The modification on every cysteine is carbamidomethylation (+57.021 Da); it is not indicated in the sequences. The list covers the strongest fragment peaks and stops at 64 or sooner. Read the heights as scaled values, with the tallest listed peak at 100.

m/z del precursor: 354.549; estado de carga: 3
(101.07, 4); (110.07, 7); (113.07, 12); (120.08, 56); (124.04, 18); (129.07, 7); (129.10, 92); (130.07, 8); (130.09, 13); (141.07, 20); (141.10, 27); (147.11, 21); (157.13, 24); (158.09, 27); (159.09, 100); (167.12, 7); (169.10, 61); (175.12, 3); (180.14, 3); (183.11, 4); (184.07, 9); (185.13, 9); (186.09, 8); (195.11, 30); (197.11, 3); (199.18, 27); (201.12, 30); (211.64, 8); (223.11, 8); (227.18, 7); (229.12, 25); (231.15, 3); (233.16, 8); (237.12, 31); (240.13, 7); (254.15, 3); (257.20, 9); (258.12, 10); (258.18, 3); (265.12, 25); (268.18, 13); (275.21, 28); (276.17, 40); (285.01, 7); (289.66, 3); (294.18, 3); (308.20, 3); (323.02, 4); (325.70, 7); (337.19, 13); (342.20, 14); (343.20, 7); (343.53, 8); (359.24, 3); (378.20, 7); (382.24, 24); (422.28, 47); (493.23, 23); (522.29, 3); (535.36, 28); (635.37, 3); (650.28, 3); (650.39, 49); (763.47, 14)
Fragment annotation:
147.11,y1
275.21,y2
422.28,y3
211.64,y3^2
535.36,y4
268.18,y4^2
650.39,y5
325.70,y5^2
763.47,y6
382.24,y6^2
186.09,b2
129.10,y1-H2O
130.09,y1-NH3
257.20,y2-H2O
258.18,y2-NH3
158.09,a2
342.20,int LLD
120.08,imm. F
Peptide call: NALLDIFKK - 0.99
Modifications: none
Chemical formula: C50H84N12O13
Theoretical neutral mass: 1060.6281 Da
Cleavages seen: 7 of 8
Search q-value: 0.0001
Protein match: Nudix hydrolase domain-containing protein (NCU07889, Q7SB05)
Protein positions: 612-620
Residues whose order the peaks leave open: N1-A2

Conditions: The sample derives from Neurospora crassa. enzyme=trypsin. Spectrometer: Q Exactive.